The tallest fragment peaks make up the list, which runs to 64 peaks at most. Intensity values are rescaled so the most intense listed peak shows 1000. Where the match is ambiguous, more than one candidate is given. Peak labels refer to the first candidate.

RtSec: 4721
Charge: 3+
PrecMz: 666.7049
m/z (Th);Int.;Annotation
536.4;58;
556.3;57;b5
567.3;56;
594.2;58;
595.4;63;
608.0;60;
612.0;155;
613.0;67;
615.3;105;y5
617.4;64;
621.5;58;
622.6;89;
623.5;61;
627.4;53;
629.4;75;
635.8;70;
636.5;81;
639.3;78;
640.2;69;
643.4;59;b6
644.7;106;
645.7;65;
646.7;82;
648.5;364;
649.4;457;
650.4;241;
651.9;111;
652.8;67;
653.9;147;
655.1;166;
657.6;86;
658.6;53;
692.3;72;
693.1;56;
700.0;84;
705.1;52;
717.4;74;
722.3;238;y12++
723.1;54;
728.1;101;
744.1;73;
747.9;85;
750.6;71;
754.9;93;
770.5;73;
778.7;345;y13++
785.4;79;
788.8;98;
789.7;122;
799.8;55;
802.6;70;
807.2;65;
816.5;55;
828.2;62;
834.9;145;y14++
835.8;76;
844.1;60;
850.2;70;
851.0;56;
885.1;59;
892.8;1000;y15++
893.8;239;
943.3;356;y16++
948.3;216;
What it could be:
  ITDILSELEKQLEPLEK - 99%
Molecular formula: C89H152N20O31; Monoisotopic mass: 1997.0932 Da; Error: -0.2 ppm; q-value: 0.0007; Organism: Butyrivibrio fibrisolvens

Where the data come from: Peptides were generated by digestion with trypsin. The spectra were recorded with CID fragmentation. MS2 resolution: low (0.5 m/z tolerance).